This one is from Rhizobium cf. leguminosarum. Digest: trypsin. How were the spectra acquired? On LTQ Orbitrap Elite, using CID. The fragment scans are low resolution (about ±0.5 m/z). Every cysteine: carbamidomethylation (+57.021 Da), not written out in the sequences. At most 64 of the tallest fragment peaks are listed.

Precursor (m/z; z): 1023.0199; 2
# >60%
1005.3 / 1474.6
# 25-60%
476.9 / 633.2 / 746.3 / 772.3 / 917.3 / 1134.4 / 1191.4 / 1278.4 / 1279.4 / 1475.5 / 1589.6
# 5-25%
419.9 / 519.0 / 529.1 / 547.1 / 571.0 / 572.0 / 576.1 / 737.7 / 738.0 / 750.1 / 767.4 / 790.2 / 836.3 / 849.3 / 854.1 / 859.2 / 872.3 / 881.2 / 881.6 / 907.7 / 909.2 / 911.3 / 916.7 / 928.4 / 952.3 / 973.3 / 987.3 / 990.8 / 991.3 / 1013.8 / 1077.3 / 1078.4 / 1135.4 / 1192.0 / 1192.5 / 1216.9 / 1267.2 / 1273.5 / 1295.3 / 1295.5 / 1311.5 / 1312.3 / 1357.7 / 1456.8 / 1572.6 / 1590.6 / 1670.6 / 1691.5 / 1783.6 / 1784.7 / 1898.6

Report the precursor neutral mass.
The value is 2044.025 Da, the product of (m/z − 1.00728) and 2.

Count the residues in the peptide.
Residue count: 20.

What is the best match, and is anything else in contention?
{"VLAATDPVSGGPMVDM[+15.9949]ILDK": "95%"}

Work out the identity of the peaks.
m/z 571.0: b6
m/z 737.7: y14++
m/z 750.1: y6
m/z 767.4: b8
m/z 836.3: b9-H2O
m/z 849.3: y7
m/z 881.2: y17++
m/z 911.3: b10
m/z 916.7: y18++
m/z 973.3: y19++
m/z 1013.8: prec-H2O++
m/z 1077.3: y9
m/z 1078.4: y9 13C
m/z 1134.4: y10
m/z 1135.4: y10 13C
m/z 1191.4: y11
m/z 1278.4: y12
m/z 1279.4: y12 13C
m/z 1295.5: b14
m/z 1474.6: y14
m/z 1475.5: y14 13C
m/z 1572.6: y15-NH3
m/z 1589.6: y15
m/z 1590.6: y15 13C
m/z 1670.6: b17
m/z 1783.6: b18
m/z 1784.7: b18 13C

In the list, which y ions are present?
y6, y7, y9, y10, y11, y12, y14, y15, y17, y18 and y19.

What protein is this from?
NADP-dependent phosphogluconate dehydrogenase (gndA, A0ACD5FBE3, Rhizobium leguminosarum), residues 246 to 265 (not unique: other genes encoding it, 8).

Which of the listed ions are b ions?
b6, b8, b10, b14, b17 and b18.

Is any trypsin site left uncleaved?
No missed cleavages.